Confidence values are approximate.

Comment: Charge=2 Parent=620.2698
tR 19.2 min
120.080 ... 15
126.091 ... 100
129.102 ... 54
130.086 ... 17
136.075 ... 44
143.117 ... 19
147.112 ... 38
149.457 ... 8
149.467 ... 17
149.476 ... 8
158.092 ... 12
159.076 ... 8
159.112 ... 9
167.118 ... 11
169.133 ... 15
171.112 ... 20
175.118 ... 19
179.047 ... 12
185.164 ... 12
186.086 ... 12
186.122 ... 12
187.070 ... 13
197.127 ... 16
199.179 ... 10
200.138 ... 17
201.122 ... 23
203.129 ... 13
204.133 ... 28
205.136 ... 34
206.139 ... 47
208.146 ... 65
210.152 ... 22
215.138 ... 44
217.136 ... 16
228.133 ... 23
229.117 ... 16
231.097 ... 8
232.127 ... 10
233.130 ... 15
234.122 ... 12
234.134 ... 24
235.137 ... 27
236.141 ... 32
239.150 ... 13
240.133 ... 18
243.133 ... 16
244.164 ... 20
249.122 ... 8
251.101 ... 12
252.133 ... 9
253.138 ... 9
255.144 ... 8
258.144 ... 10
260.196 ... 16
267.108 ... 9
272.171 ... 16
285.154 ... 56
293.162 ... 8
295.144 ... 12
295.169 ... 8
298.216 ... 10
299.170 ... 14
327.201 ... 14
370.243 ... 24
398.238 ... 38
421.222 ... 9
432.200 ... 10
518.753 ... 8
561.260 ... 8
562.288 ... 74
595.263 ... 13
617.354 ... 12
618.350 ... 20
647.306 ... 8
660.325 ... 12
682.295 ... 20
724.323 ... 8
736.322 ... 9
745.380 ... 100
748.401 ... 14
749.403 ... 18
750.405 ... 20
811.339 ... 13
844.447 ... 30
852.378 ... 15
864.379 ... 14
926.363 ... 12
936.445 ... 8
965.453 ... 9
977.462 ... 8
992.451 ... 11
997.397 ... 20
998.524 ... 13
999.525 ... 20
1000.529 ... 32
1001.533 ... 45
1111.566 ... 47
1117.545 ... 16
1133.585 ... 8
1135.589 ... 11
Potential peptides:
1. ELADESYC(+57.02)PR (90%)
Modified residues: carbamidomethylation on C8
Formula: C51H78N14O20S
Calculated monoisotopic mass: 1238.5238 Da
Mass error: +1.0 ppm
Cleavages seen: 8 of 9
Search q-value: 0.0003
Assigned peaks:
  136.075 imm(Y)
  215.138 a2+
  997.397 y8+
  682.295 y5+
  175.118 y1+
  272.171 y2+
  243.133 b2+
  811.339 y6+
  595.263 y4+
  926.363 y7+
  158.092 y1-NH3+
  432.200 y3+
  255.144 y2-NH3+

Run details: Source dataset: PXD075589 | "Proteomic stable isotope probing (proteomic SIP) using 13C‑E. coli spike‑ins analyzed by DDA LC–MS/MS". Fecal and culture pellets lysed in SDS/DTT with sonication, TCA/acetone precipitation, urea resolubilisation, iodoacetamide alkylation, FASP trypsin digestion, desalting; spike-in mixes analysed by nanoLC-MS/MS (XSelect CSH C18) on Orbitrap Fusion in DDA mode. Digestion: trypsin. Peptides were fragmented with HCD and the spectra were recorded on Orbitrap Fusion.